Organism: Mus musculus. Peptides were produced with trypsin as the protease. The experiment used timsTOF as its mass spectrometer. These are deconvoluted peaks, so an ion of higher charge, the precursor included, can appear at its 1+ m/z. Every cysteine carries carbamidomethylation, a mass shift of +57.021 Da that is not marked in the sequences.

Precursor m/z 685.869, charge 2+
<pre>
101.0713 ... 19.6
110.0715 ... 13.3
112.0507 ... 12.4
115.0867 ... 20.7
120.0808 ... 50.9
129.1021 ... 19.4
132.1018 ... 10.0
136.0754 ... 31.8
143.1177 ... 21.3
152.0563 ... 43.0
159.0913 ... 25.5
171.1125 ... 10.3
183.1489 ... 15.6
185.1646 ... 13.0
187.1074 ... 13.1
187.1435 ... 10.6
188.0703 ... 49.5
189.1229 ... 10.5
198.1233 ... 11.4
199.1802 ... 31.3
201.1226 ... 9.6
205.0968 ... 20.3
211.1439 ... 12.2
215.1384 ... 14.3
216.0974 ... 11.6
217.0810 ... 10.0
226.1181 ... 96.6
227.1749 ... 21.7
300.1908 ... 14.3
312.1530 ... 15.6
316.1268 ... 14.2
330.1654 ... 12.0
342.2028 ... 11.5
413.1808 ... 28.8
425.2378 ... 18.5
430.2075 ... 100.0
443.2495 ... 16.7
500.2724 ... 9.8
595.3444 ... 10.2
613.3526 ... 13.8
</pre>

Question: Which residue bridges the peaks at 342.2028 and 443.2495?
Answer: They sit 101.0467 apart, and that matches threonine (T) (residue mass 101.0477).

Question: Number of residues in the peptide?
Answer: 12 residues.

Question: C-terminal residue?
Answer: Tryptophan (W).

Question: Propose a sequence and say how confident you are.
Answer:
- LLDTIGISQPQW (high, 99%)

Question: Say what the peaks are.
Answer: 430.21 -> y3, 199.18 -> a2, 413.18 -> y3-NH3, 159.09 -> immonium W, 227.17 -> b2, 205.10 -> y1, 101.07 -> immonium Q, 425.24 -> b4-H2O, 443.25 -> b4, 312.15 -> internal LDT-H2O, 316.13 -> y2-NH3, 613.35 -> b6, 330.17 -> internal LDT, 342.20 -> b3, 595.34 -> b6-H2O

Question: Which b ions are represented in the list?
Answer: b2, b3, b4 and b6.